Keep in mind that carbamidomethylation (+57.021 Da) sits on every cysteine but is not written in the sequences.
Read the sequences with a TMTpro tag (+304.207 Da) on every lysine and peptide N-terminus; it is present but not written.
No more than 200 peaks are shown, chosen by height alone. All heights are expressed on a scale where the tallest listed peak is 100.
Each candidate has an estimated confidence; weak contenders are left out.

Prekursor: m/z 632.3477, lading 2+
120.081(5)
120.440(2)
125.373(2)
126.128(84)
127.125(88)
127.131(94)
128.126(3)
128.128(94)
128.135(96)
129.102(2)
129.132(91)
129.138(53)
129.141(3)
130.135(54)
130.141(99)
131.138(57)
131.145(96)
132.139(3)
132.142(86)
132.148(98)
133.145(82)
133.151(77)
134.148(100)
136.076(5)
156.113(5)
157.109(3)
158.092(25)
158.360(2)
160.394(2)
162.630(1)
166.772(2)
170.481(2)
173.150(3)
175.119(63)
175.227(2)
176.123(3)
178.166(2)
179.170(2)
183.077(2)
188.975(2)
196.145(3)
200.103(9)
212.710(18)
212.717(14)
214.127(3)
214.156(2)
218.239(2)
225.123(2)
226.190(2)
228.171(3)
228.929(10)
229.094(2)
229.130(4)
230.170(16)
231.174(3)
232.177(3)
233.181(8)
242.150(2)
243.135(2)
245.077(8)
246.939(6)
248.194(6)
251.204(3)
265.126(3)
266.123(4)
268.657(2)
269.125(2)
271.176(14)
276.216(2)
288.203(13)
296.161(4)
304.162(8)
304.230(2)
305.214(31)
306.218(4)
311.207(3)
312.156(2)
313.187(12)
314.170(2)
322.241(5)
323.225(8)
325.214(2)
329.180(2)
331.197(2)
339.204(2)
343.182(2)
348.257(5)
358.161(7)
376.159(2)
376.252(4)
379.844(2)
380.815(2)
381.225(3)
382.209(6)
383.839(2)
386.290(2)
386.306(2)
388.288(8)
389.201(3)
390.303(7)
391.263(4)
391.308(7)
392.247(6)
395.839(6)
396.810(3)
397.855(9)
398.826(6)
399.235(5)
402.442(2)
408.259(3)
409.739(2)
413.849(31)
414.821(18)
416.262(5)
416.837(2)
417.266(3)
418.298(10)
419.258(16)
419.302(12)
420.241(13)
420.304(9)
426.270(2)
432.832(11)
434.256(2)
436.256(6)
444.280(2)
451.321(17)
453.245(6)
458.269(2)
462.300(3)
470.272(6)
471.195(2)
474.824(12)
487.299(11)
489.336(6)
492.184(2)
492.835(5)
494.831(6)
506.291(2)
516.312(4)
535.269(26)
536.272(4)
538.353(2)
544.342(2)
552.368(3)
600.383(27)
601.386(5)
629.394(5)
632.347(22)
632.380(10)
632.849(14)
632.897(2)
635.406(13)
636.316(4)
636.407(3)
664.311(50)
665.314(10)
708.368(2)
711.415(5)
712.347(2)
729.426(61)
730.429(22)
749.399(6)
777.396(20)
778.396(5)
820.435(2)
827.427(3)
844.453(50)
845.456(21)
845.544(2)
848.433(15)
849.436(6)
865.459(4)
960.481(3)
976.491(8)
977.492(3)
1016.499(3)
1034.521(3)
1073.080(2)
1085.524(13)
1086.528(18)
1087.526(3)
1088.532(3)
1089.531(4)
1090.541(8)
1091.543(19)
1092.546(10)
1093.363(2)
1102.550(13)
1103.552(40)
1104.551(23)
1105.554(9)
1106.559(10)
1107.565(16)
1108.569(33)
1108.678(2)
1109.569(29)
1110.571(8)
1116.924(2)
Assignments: 126.128 (tag reporter), 127.125 (tag reporter), 127.131 (tag reporter), 128.126 (tag reporter), 128.128 (tag reporter), 128.135 (tag reporter), 129.132 (tag reporter), 129.138 (tag reporter), 129.141 (tag reporter), 130.135 (tag reporter), 130.141 (tag reporter), 131.138 (tag reporter), 131.145 (tag reporter), 132.139 (tag reporter), 132.142 (tag reporter), 132.148 (tag reporter), 133.145 (tag reporter), 133.151 (tag reporter), 134.148 (tag reporter), 157.109 (y1-H2O), 158.092 (y1-NH3), 175.119 (y1), 176.123 (y1 13C), 271.176 (y2-NH3), 288.203 (y2), 296.161 (int EIA-H2O), 305.214 (intact tag), 306.218 (intact tag 13C), 313.187 (int IAQ), 314.170 (int EIA), 358.161 (int DEI), 392.247 (a1), 399.235 (y3-NH3), 416.262 (y3), 417.266 (y3 13C), 420.241 (b1), 426.270 (int IAQL), 470.272 (y4-NH3), 487.299 (y4), 535.269 (b2), 536.272 (b2 13C), 600.383 (y5), 601.386 (y5 13C), 632.347 (precursor++), 632.849 (precursor++ 13C), 636.316 (a3), 664.311 (b3), 665.314 (b3 13C), 711.415 (y6-H2O), 729.426 (y6), 730.429 (y6 13C), 749.399 (a4), 777.396 (b4), 778.396 (b4 13C), 820.435 (a5), 827.427 (y7-NH3), 844.453 (y7), 845.456 (y7 13C), 848.433 (b5), 849.436 (b5 13C), 976.491 (b6), 977.492 (b6 13C)
Leading candidate: DDEIAQLR - 99%
Mods: only the fixed ones | Formula: C47[13C]7H91N13[15N]2O19 | Theoretical neutral mass: 1262.6791 Da | Intensity explained: 70% | Bonds covered: 7 of 7 | Precursor neutral mass: 1262.681 Da | Order not shown by the fragments: none

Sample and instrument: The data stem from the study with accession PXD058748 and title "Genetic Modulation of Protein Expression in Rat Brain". The material is from Rattus norvegicus. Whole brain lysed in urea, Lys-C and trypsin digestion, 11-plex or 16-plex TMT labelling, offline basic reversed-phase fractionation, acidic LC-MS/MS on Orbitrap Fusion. The sample: material: whole brain. The proteins had been digested by trypsin. Acquisition details: instrument Orbitrap Fusion, fragmentation HCD.